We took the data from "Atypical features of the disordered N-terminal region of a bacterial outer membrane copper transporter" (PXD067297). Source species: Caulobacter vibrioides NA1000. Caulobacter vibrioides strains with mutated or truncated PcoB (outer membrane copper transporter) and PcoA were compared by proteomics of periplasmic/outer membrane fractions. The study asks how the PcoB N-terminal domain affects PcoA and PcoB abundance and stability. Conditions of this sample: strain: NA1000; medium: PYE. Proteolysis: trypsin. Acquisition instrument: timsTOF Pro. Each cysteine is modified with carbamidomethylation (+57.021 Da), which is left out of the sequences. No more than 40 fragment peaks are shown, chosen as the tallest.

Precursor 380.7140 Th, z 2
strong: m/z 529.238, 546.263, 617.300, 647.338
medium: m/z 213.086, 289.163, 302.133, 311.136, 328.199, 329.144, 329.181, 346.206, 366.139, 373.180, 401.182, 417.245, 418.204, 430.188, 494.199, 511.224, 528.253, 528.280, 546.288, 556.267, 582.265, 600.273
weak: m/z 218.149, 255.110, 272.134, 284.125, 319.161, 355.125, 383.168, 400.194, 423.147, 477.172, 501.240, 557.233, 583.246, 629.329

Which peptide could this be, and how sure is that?
1) LTEAQAK, 99%

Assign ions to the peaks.
218.149  y2+
284.125  internal TEA-H2O
302.133  internal TEA
311.136  internal EAQ-H2O
328.199  y3-H2O+
329.144  internal EAQ
329.181  y3-NH3+
346.206  y3+
417.245  y4+
528.280  y5-H2O+
546.288  y5+
629.329  y6-H2O+
647.338  y6+

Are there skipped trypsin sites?
None were missed.